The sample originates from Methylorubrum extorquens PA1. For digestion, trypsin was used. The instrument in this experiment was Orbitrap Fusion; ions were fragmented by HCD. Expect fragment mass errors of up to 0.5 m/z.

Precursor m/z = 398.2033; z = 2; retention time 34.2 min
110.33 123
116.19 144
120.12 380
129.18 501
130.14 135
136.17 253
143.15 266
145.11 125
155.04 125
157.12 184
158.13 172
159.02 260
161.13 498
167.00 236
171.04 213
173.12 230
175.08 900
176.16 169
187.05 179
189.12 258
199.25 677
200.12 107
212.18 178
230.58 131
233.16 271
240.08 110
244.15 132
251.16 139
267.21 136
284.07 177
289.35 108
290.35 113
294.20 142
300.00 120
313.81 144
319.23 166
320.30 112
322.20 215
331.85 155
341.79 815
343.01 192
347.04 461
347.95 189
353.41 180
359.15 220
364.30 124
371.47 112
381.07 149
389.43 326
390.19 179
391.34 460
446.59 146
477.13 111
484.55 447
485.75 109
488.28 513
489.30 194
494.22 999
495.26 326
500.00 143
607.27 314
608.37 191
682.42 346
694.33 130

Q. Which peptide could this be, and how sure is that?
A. TSIFGDR
Confidence in the match: 99%

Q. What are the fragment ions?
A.
F immonium: 120.12
y1-H2O: 157.12
a2: 161.13
b2-H2O: 171.04
y1: 175.08
b2: 189.12
b3-H2O: 284.07
y3: 347.04
parent-H2O++: 389.43
y4-NH3: 477.13
y4: 494.22
y4 isotope: 495.26
y5: 607.27
y6: 694.33

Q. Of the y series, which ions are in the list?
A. y1, y3, y4, y5 and y6.

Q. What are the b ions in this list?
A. b2.